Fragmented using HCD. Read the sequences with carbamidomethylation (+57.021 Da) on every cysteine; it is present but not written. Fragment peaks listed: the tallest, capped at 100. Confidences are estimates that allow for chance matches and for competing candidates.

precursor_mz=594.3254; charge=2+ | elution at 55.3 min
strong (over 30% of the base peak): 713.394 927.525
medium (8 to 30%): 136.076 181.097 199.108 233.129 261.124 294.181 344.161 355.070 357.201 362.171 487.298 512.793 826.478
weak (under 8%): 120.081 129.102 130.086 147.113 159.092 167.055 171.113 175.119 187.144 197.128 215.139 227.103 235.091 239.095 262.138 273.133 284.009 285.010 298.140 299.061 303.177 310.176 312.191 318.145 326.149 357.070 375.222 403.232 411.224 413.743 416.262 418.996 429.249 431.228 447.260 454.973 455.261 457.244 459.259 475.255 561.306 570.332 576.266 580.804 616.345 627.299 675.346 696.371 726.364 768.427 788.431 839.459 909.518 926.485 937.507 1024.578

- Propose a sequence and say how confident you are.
  YPTLPEALQR
Confidence: firm, 99%

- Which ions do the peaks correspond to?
  y6 = 713.394; y8 = 927.525; y7 = 826.478; y9^2 = 512.793; y6^2 = 357.201; b3 = 362.171; b3-H2O = 344.161; imm(Y) = 136.076; a2 = 233.129; internal-PTL-H2O = 294.181; internal-PT = 199.108; internal-PT-H2O = 181.097; y4 = 487.298; b2 = 261.124; a4 = 447.260; internal-PTL = 312.191; y9 = 1024.578; b4-H2O = 457.244; b4 = 475.255; y5 = 616.345; y1 = 175.119; internal-TL-CO = 187.144; y7^2 = 413.743; internal-PT-CO = 171.113; y6-NH3 = 696.371; internal-TL-H2O = 197.128; y8-H2O^2 = 455.261; internal-PEA = 298.140; y8-H2O = 909.518; internal-PE = 227.103; internal-TL = 215.139; y3 = 416.262; y2 = 303.177; internal-LPEA = 411.224

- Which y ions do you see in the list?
  y1, y2, y3, y4, y5, y6, y7, y8 and y9.